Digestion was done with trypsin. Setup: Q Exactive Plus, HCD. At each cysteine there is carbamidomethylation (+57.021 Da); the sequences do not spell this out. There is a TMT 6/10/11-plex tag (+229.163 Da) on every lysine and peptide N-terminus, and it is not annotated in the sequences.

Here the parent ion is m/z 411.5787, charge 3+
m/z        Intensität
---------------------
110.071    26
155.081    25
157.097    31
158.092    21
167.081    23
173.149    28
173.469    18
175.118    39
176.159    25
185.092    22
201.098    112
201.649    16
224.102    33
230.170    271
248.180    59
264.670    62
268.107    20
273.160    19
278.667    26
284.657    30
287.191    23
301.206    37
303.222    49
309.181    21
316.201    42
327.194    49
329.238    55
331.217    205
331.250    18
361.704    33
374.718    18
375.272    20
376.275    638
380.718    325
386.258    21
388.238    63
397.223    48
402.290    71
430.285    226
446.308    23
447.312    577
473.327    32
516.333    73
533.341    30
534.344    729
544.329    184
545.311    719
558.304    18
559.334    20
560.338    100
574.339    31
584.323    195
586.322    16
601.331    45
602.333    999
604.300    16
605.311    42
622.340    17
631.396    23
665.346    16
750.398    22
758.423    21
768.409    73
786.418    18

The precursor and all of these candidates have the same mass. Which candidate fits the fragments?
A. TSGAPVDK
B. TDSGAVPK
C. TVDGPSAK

C, i.e. TVDGPSAK. Matches among the b and y ions: 2 for A, 3 for B and 10 for C.

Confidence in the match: 99%
Annotated peaks:
y1 +K	376.275
y2 +A	447.312
y3 +S	534.344
y4 +P	631.396
y4++	316.201
b1 +T	331.217
b2 +V	430.285
b3 +D	545.311
b4 +G	602.333
b6 +PS	786.418
y3-H2O	516.333
b4-H2O	584.323
b6-H2O	768.409
a1	303.222
a2	402.290
a4	574.339
a6	758.423
int GP	155.081
int PS-CO	157.097
int PS-H2O	167.081
int PS	185.092
tag ion	230.170